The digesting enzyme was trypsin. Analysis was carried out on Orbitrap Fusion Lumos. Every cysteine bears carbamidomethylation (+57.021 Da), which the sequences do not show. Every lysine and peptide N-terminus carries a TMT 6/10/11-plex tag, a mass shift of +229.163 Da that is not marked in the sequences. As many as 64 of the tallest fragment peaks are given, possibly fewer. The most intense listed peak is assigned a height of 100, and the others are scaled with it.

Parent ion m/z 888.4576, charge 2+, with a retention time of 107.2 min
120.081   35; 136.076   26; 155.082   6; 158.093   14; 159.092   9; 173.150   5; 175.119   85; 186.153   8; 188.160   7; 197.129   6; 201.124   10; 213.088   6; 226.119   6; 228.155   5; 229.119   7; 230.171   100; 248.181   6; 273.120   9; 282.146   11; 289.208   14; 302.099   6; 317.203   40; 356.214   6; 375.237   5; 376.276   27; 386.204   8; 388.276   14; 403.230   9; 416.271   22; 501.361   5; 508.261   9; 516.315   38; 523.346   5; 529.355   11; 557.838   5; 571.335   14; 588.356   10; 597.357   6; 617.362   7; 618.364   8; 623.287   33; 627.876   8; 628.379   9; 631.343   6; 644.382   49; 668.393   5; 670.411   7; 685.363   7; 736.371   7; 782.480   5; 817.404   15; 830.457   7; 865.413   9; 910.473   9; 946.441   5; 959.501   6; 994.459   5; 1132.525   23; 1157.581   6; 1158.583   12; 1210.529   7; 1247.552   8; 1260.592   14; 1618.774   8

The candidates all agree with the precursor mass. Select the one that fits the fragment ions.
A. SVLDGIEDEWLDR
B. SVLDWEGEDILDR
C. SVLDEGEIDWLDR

Select B (SVLDWEGEDILDR).

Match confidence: almost certain
What each peak is: {"158.093": "y1-NH3", "159.092": "Imm-W", "175.119": "y1", "201.124": "internal LD-CO", "229.119": "internal LD", "230.171": "intact tag", "273.120": "y2-NH3", "289.208": "a1", "302.099": "internal GED", "317.203": "b1", "386.204": "y3-NH3", "388.276": "a2", "403.230": "y3", "416.271": "b2", "501.361": "a3", "516.315": "y4", "529.355": "b3", "631.343": "y5", "644.382": "b4", "817.404": "y7", "830.457": "b5", "946.441": "y8", "959.501": "b6", "1132.525": "y9", "1247.552": "y10", "1260.592": "b9"}